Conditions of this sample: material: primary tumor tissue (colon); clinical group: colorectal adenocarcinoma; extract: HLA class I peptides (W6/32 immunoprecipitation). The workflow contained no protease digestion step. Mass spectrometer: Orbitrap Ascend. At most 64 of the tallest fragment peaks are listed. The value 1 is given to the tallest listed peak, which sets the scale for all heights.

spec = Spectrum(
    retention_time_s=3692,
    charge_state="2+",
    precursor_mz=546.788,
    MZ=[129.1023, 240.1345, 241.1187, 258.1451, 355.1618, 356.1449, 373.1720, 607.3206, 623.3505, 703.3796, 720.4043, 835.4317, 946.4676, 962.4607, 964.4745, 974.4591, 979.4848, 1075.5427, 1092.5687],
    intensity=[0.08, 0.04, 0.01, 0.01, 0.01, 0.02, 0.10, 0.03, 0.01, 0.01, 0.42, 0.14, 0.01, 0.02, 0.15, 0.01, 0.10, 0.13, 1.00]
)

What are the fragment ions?
623.3505 = y5, 720.4043 = y6, 835.4317 = y7, 964.4745 = y8, 258.1451 = b2, 373.1720 = b3, 703.3796 = y6-NH3, 946.4676 = y8-H2O, 240.1345 = b2-H2O, 241.1187 = b2-NH3, 355.1618 = b3-H2O, 356.1449 = b3-NH3, 1092.5687 = p

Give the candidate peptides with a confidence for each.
{"KEDPTSFRL": "very high, 99%"}